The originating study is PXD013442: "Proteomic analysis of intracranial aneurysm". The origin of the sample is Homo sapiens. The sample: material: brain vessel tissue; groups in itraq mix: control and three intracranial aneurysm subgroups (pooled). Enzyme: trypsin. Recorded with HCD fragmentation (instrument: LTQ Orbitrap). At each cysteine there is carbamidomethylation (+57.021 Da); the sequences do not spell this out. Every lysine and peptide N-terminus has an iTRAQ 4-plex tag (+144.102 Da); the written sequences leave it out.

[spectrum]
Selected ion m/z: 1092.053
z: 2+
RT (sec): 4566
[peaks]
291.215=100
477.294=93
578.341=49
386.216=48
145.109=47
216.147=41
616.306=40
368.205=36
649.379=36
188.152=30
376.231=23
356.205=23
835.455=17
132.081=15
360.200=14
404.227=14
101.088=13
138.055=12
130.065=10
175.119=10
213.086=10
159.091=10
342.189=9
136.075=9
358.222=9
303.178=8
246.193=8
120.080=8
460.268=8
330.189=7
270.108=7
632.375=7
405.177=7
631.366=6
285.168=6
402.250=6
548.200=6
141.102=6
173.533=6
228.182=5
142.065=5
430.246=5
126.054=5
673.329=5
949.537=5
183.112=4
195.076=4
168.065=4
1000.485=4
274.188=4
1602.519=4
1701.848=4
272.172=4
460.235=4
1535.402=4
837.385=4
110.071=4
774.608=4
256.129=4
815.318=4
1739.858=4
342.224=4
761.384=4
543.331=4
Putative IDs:
1) ASTPN[Deamidated]GYDNGIIWATWK | 0.98
Mods: deamidation on N5
Bond coverage: 10 of 16
Source protein: Fibrinogen gamma chain (FGG, P02679)
Protein positions: 383-399
Organism: Homo sapiens
Neutral mass: 2182.091 Da
Explained peaks:
y1: 291.215
y2: 477.294
y3: 578.341
b3-H2O: 386.216
intact tag: 145.109
b1: 216.147
b5: 616.306
y4: 649.379
a1: 188.152
a3: 376.231
y5: 835.455
b3: 404.227
internal PN[Deamidated]: 213.086
imm. W: 159.091
imm. Y: 136.075
b2: 303.178
y2-NH3: 460.268
internal PN[Deamidated]G: 270.108
y4-H2O: 631.366
b2-H2O: 285.168
internal PN[Deamidated]GYD: 548.200
b6: 673.329
y1-NH3: 274.188